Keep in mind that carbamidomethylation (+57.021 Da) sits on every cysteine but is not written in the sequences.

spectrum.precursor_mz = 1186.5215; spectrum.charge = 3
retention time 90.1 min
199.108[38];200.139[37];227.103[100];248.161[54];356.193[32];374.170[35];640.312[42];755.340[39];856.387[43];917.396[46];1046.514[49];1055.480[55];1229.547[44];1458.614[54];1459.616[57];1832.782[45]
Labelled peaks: y2 +TK 248.16, y5 +NFM 640.31, y6 +D 755.34, y7 +T 856.39, y9 +AQ 1055.48, y11 +SS 1229.55, y14 +GGD 1458.61, b4 356.19, b10 1046.51, a2 200.14, internal PE-CO 199.11, internal PE 227.10, internal FPE 374.17, y14 iso1 1459.62
Possible peptides:
* NLGALYDVEAWTDMFPEFGGDSSAQTDNFMTK | 90%
Precursor error: -0.3 ppm | Explained intensity: 88% | Cleavages seen: 9 of 31 | From protein: Outer membrane porin PhoE (phoE, P02932) | Residues: 115-146 | Taxon: Escherichia coli

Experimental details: The material is from Escherichia coli. Conditions of this sample: run type: fraction series; strain: K12; material: affinity pull-down eluate from cell lysate; genotype: SPA-tagged yacL; treatment: anti-FLAG pull-down, bait YacL; extract: sulfo-SDA crosslinked tryptic peptides, peptide size exclusion fraction; fraction: SEC fraction 06. The peptides come from proteins digested with trypsin. Instrument = Orbitrap Fusion Lumos.